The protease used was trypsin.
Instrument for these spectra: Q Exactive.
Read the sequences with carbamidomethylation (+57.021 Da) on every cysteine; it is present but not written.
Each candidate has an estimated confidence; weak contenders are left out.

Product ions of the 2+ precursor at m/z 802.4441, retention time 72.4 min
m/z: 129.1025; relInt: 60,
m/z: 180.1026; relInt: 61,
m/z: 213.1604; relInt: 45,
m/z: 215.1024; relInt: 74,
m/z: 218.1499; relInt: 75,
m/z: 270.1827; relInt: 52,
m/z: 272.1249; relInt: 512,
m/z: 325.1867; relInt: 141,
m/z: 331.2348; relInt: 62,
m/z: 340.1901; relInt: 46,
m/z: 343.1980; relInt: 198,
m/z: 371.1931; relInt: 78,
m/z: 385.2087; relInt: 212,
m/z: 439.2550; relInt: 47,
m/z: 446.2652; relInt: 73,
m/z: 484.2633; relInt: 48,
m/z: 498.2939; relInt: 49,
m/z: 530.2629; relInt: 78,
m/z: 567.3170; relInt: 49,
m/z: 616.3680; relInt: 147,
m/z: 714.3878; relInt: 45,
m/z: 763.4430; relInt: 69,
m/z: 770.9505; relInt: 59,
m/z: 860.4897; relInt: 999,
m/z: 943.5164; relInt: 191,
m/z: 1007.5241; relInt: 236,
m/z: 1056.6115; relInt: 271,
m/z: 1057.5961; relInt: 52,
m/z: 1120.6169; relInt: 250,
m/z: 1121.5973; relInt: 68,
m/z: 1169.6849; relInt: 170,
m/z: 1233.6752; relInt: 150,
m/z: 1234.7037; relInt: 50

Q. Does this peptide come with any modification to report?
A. Yes, the following: oxidation on M7.

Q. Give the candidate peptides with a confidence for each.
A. {"VDGVLLM(ox)PFGLDLAK": "near certain, 99%"}

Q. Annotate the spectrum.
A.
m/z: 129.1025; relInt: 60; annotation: y1-H2O,
m/z: 180.1026; relInt: 61; annotation: ?,
m/z: 213.1604; relInt: 45; annotation: VL internal,
m/z: 215.1024; relInt: 74; annotation: b2,
m/z: 218.1499; relInt: 75; annotation: y2,
m/z: 270.1827; relInt: 52; annotation: GVL internal,
m/z: 272.1249; relInt: 512; annotation: b3,
m/z: 325.1867; relInt: 141; annotation: ?,
m/z: 331.2348; relInt: 62; annotation: y3,
m/z: 340.1901; relInt: 46; annotation: ?,
m/z: 343.1980; relInt: 198; annotation: a4,
m/z: 371.1931; relInt: 78; annotation: b4,
m/z: 385.2087; relInt: 212; annotation: DGVL internal,
m/z: 439.2550; relInt: 47; annotation: ?,
m/z: 446.2652; relInt: 73; annotation: y4,
m/z: 484.2633; relInt: 48; annotation: ?,
m/z: 498.2939; relInt: 49; annotation: ?,
m/z: 530.2629; relInt: 78; annotation: PFGLD internal,
m/z: 567.3170; relInt: 49; annotation: ?,
m/z: 616.3680; relInt: 147; annotation: y6,
m/z: 714.3878; relInt: 45; annotation: ?,
m/z: 763.4430; relInt: 69; annotation: y7,
m/z: 770.9505; relInt: 59; annotation: ?,
m/z: 860.4897; relInt: 999; annotation: y8,
m/z: 943.5164; relInt: 191; annotation: ?,
m/z: 1007.5241; relInt: 236; annotation: y9,
m/z: 1056.6115; relInt: 271; annotation: y10-CH4SO,
m/z: 1057.5961; relInt: 52; annotation: ?,
m/z: 1120.6169; relInt: 250; annotation: y10,
m/z: 1121.5973; relInt: 68; annotation: ?,
m/z: 1169.6849; relInt: 170; annotation: ?,
m/z: 1233.6752; relInt: 150; annotation: ?,
m/z: 1234.7037; relInt: 50; annotation: ?